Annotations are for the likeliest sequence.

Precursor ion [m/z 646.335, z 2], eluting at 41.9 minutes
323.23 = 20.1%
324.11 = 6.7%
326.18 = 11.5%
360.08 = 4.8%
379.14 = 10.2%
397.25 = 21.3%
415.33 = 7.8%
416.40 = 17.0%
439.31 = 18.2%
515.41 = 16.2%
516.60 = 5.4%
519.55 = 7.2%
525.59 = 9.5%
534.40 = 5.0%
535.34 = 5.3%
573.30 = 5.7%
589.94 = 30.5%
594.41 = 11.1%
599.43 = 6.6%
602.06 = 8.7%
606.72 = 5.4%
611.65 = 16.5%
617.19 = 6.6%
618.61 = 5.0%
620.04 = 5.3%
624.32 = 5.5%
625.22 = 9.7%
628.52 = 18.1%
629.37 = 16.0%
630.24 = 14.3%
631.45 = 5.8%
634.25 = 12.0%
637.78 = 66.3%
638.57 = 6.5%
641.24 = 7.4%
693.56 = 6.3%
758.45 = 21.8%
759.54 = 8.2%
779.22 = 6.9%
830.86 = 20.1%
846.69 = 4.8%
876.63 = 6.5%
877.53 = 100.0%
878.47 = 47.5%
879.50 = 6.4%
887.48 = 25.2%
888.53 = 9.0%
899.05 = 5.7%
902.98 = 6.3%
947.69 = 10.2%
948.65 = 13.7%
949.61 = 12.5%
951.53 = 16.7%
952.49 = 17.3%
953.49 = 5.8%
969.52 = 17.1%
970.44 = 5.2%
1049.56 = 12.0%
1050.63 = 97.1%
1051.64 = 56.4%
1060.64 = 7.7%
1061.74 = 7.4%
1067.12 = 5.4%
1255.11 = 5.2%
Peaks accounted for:
877.53 y8
637.78 precursor-H2O 2+
878.47 y8 isotope
397.25 b4-H2O
323.23 y3
439.31 y8 2+
952.49 b9-NH3
969.52 b9
951.53 b9-H2O
948.65 y9
1049.56 y10
326.18 b3-H2O
525.59 y10 2+
415.33 b4
599.43 a6
953.49 b9-NH3 isotope
970.44 b9 isotope
Possible identities:
1. ELTAPDENVPAK(+8) (favoured)
Observed mass: 1290.655 Da

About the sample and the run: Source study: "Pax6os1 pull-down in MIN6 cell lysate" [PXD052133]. Taxonomy: Mus musculus. RNA pull-down to identify proteins binding the lncRNA Pax6os1 in the mouse insulinoma beta cell line MIN6. In vitro transcribed aptamer-tagged Pax6os1 or a control Slc16a1 3' UTR RNA was incubated with heavy or light SILAC-labelled MIN6 lysates respectively, and the eluates were mixed and analysed in two replicate sets. Streptavidin-aptamer tagged RNA bait on streptavidin beads, incubated with SILAC MIN6 lysate (heavy: Pax6os1; light: Slc16a1 3' UTR control), biotin elution; Orbitrap Fusion LC-MS/MS. The sample: strain: MIN6; material: cell lysate; treatment: RNA pull-down; bait: Pax6os1 (heavy) mixed with Slc16a1 3' UTR control (light). The peptides come from proteins digested with trypsin. Acquired on Orbitrap Fusion with CID. Fragment m/z values are accurate only to about 0.5.